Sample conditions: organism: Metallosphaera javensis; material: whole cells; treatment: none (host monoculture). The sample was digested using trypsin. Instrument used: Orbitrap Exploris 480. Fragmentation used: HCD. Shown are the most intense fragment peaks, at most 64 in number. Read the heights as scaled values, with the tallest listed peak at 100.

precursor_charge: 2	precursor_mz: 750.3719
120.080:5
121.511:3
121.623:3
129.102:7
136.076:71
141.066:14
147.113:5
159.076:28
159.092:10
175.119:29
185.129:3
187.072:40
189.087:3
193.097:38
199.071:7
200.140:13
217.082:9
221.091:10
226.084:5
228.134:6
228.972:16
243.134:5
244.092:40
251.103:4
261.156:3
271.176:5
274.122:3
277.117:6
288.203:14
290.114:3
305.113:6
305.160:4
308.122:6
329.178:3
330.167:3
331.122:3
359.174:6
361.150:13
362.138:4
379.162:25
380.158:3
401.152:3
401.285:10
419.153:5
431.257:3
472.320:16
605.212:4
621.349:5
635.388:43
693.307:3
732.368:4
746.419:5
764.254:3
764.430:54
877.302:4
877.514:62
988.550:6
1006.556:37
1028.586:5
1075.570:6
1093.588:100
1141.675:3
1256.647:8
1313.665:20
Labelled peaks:
* 175.119 = y1
* 288.203 = y2
* 401.285 = y3
* 472.320 = y4
* 635.388 = y5
* 764.430 = y6
* 877.514 = y7
* 1006.556 = y8
* 1093.588 = y9
* 1256.647 = y10
* 1313.665 = y11
* 187.072 = b2
* 244.092 = b3
* 271.176 = y2-17
* 746.419 = y6-18
* 988.550 = y8-18
* 1075.570 = y9-18
* 226.084 = b3-18
* 159.076 = a2
* 185.129 = internal AI
* 189.087 = internal SE-28
* 193.097 = internal GY-28
* 199.071 = internal SE-18
* 217.082 = internal SE
* 221.091 = internal GY
* 243.134 = internal EL
* 251.103 = internal YS
* 290.114 = internal GYS-18
* 308.122 = internal GYS
* 330.167 = internal SEL
* 136.076 = imm. Y
Best hit: GEGYSELEYAILR
ID confidence: high
Modifications: none
Error: -0.8 ppm
Matched intensity: 77%
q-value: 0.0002
Observed mass: 1498.729 Da
Order taken from the database: G1-E2